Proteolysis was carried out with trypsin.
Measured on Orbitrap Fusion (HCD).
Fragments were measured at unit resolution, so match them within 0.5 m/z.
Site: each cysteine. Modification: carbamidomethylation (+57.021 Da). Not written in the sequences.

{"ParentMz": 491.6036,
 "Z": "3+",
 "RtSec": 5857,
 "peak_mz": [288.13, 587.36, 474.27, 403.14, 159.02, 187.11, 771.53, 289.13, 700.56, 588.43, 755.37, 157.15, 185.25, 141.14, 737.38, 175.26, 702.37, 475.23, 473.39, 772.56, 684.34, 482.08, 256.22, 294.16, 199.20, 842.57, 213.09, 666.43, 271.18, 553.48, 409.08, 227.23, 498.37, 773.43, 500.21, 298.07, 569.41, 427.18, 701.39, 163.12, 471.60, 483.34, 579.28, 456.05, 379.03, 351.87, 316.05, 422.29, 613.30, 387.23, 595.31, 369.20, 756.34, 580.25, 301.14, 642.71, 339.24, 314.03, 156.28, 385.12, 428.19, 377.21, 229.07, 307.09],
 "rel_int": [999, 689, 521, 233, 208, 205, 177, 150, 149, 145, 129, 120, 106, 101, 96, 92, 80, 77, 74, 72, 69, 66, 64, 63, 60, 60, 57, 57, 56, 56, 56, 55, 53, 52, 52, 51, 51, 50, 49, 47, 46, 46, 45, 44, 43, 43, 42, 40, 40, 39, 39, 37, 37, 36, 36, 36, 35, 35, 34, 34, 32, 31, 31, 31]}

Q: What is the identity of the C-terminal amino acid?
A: Arginine, R.

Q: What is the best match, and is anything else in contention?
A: GEETTLAAILADIR 99%

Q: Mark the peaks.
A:
175.26	y1
403.14	y3
474.27	y4
587.36	y5
700.56	y6
771.53	y7
842.57	y8
187.11	b2
316.05	b3
702.37	b7
387.23	b8 2+
157.15	y1-H2O
271.18	y2-NH3
569.41	y5-H2O
613.30	b6-H2O
684.34	b7-H2O
755.37	b8-H2O
159.02	a2
288.13	a3 or y2
475.23	y4 M+1
588.43	y5 M+1
701.39	y6 M+1
756.34	b8-H2O M+1
772.56	y7 M+1